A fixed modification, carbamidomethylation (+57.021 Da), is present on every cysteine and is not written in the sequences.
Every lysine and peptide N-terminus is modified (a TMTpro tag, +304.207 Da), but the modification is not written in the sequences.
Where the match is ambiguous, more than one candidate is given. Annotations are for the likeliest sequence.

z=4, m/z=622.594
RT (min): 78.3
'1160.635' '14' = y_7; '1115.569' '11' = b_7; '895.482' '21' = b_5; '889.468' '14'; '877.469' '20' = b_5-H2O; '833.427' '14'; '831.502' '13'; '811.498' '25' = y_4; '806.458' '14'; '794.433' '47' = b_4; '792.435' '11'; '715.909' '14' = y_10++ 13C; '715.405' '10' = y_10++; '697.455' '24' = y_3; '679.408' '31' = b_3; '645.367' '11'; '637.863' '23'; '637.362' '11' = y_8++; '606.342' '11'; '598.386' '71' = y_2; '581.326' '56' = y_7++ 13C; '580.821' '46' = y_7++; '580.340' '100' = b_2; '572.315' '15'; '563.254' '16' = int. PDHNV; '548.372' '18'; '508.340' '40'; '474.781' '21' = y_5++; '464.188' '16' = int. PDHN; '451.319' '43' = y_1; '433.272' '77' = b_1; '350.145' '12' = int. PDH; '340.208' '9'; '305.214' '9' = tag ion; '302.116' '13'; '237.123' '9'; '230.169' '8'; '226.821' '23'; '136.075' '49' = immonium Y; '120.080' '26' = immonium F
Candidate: QFVDTYGVIPDHNVFK
Match probability: 99%
Not ruled out: none found
Modified residues: only the fixed ones
Formula: C104[13C]14H177N23[15N]4O31
Cleavages seen: 14 of 15
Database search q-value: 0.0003
From protein: Outer membrane protein beta-barrel domain-containing protein (Bd1475, Q6MMZ4)
Protein positions: 116-131
Organism: Bdellovibrio bacteriovorus
Neutral mass: 2486.347 Da
Order taken from the database: P10-D11

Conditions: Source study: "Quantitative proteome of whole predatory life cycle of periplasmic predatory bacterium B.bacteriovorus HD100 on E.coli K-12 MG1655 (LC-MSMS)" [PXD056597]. The sample was obtained from Bdellovibrio bacteriovorus HD100. Recorded for this sample: strain: HD100 and K-12 MG1655; material: cell pellet; genotype: wild type; medium: Ca/HEPES buffer. Digestion protease: trypsin. For these measurements the instrument was Orbitrap Fusion Lumos.